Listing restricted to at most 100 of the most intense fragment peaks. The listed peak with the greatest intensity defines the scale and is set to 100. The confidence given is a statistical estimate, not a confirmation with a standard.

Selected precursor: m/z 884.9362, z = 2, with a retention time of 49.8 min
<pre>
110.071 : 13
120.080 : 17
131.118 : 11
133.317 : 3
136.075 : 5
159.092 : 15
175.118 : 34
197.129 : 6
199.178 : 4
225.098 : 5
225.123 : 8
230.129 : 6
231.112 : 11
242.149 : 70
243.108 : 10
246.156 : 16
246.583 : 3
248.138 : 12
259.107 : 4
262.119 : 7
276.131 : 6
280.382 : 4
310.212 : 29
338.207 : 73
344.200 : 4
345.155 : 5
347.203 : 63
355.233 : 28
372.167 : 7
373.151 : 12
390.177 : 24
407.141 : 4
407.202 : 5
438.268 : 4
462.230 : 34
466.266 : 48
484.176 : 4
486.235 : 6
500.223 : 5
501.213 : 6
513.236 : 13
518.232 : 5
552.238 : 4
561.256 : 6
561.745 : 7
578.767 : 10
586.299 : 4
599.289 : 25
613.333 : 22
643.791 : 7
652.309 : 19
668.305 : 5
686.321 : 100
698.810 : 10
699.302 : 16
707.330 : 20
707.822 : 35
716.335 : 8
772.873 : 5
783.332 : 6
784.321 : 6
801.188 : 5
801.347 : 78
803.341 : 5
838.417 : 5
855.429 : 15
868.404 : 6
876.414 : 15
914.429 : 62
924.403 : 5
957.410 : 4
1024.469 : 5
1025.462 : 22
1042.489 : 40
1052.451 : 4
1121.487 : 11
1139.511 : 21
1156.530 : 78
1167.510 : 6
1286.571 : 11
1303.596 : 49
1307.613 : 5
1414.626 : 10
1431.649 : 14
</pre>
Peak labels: y6 = 686.32, y10 = 1156.53, y7 = 801.35, b3 = 338.21, internal IQ = 242.15, y3 = 347.20, y8 = 914.43, y11 = 1303.60, b4 = 466.27, y9 = 1042.49, y12-NH3++ = 707.82, y4 = 462.23, y1 = 175.12, a3 = 310.21, internal LIQ = 355.23, y5 = 599.29, internal QFN = 390.18, y9-NH3 = 1025.46, b5 = 613.33, y10-NH3 = 1139.51, y12-H2O++ = 707.33, y11++ = 652.31, imm F = 120.08, y2 = 246.16, b7 = 855.43, prec-NH3++ = 876.41, y12 = 1431.65, y9-NH3++ = 513.24, imm H = 110.07, internal QF-CO = 248.14, y11-NH3 = 1286.57, internal NQ = 243.11, y10++ = 578.77, y12-NH3 = 1414.63, b2 = 225.12, y12++ = 716.34, y11-NH3++ = 643.79, internal FN = 262.12, y7-H2O = 783.33, a2 = 197.13, y7-NH3 = 784.32, internal QF = 276.13, y9-H2O = 1024.47, internal SH = 225.10, y6-H2O = 668.31, internal QFNQ = 518.23, y13++ = 772.87, a4 = 438.27
Top hit: (-17.03)-QLIQFNQLDSHDTAR
Probability correct: 0.99
Modifications: cyclisation to pyroglutamate on the N-terminus | Chemical formula: C76H117N23O26 | Share of listed intensity explained: 84% | Cleavages seen: 13 of 14 | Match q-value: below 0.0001 | Neutral mass: 1767.858 Da

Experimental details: Digestion enzyme: trypsin. Fragmentation: HCD; instrument: Q Exactive.